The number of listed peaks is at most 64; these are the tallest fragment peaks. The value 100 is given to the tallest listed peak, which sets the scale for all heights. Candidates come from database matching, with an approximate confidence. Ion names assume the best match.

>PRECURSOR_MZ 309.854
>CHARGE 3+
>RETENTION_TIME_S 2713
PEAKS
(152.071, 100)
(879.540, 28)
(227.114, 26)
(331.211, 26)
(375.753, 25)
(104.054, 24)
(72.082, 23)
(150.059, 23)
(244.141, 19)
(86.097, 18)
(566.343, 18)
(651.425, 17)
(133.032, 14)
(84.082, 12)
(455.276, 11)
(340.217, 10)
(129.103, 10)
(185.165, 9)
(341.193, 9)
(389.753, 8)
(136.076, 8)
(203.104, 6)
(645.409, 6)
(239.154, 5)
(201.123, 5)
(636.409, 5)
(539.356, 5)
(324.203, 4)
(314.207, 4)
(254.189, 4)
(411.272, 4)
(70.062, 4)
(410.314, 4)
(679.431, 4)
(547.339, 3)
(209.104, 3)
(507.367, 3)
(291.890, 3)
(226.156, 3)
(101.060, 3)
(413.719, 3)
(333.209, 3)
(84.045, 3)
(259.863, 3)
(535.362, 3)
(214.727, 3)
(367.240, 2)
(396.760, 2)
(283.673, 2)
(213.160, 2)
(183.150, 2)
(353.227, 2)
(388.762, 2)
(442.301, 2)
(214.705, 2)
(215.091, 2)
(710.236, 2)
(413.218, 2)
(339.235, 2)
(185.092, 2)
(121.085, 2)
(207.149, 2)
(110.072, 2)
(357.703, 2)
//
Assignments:
150.059 → y1
244.141 → b2
341.193 → b3
566.343 → b5
283.673 → b5++
679.431 → b6
340.217 → b6++
389.753 → b7++
227.114 → b2-NH3
331.211 → b6-H2O++
535.362 → internal PPKLV
72.082 → imm(V)
84.082 → imm(K-NH3)
86.097 → imm(L/I)
104.054 → imm(M)
Sequence: SRPPKLVM (highly likely, 95%)
Mods: none; Chemical formula: C41H74N12O10S; Calculated mass: 926.5372 Da; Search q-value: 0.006; Source protein: Histone-lysine N-methyltransferase 2C (KMT2C, Q8NEZ4); Precursor neutral mass: 926.540 Da; Residues the ladder does not order: S1-R2, P4-K5

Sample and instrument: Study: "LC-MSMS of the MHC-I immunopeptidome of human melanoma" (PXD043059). organism=Homo sapiens. Sample conditions: extract: MHC class I immunoprecipitated peptides. Protease digestion: not performed. For these measurements the instrument was orbitrap.